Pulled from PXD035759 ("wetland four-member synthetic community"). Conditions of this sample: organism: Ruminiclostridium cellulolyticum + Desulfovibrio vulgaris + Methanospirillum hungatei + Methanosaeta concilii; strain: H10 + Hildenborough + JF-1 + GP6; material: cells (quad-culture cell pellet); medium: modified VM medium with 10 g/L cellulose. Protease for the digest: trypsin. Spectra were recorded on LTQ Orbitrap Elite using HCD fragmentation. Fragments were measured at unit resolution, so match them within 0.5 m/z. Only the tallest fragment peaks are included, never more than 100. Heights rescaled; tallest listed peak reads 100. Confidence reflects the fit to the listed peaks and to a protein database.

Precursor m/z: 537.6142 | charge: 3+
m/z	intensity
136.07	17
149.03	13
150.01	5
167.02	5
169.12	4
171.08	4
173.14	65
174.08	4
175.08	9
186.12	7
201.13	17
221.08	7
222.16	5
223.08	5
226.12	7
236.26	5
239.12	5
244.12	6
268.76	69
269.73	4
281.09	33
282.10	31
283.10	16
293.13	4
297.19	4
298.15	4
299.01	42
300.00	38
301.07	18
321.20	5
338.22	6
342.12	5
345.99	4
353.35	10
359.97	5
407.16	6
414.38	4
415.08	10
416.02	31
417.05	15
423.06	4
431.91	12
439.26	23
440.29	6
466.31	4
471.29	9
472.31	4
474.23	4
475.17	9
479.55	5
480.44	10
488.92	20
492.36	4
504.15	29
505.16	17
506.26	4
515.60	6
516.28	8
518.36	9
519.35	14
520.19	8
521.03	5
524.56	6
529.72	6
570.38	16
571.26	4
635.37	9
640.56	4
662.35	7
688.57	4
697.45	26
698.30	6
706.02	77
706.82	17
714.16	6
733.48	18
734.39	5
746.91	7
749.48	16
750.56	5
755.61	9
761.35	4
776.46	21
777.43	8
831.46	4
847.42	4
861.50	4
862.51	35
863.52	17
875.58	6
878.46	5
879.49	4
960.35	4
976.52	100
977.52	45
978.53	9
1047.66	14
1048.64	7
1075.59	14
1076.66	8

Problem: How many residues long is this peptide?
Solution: Residue count: 13.

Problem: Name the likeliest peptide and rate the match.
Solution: TVNRVYENVPTYR
Est. probability: 0.99

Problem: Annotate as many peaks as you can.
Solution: y(1) = 175.08, y(2) = 338.22, y(3) = 439.26, y(4)²⁺ = 268.76, y(5) = 635.37, y(6) = 749.48, y(7) = 878.46, y(11)²⁺ = 706.02, y(12)²⁺ = 755.61, y(12)³⁺ = 504.15, b(2) = 201.13, b(4) = 471.29, b(5) = 570.38, b(6) = 733.48, b(7) = 862.51, b(7)²⁺ = 431.91, b(8) = 976.52, b(8)²⁺ = 488.92, b(9) = 1075.59, y(2)-NH3 = 321.20, y(4)-H2O = 518.36, y(4)-NH3 = 519.35, b(3)-H2O = 297.19, b(3)-NH3 = 298.15, a(2) = 173.14, imm Y = 136.07, y(3) M+1 = 440.29, b(5) M+1 = 571.26, b(6) M+1 = 734.39, y(6) M+1 = 750.56, b(7) M+1 = 863.52, b(8) M+1 = 977.52, b(9) M+1 = 1076.66

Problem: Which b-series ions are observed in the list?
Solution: b2, b4, b5, b6, b7, b8 and b9.

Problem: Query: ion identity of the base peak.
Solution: Peak at m/z 976.52, assigned b(8): the first 8 residues (TVNRVYEN), charge 1+.